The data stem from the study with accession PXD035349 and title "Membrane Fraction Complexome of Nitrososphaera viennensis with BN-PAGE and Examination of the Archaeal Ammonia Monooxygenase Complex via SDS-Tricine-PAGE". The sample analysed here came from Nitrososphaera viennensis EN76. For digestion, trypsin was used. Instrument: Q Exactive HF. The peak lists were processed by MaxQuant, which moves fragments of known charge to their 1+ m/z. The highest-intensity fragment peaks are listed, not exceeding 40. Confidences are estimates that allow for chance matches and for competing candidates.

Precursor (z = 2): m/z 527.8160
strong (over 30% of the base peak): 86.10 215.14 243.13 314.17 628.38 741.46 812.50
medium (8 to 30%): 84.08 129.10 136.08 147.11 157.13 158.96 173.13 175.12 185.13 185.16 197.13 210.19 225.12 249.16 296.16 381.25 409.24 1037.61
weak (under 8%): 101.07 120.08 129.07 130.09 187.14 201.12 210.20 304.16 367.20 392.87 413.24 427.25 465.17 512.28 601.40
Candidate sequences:
* EIAIVPVSAR (confidence 0.90)
Modified residues: none; Elemental formula: C47H83N13O14; Calculated monoisotopic mass: 1053.6182 Da; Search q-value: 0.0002; Source protein: Probable translation initiation factor IF-2 (aIF-2, A0A060HQ01); Protein positions: 191-200
Interpreted peaks: 86.10 [immonium L/I], 157.13 [internal-IA-CO], 175.12 [y1], 185.13 [internal-IA], 197.13 [internal-VP], 215.14 [a2], 225.12 [b2-H2O], 243.13 [b2], 296.16 [b3-H2O], 314.17 [b3], 381.25 [internal-AIVP], 409.24 [b4-H2O], 427.25 [b4], 512.28 [y5-NH3], 628.38 [y6], 741.46 [y7], 812.50 [y8]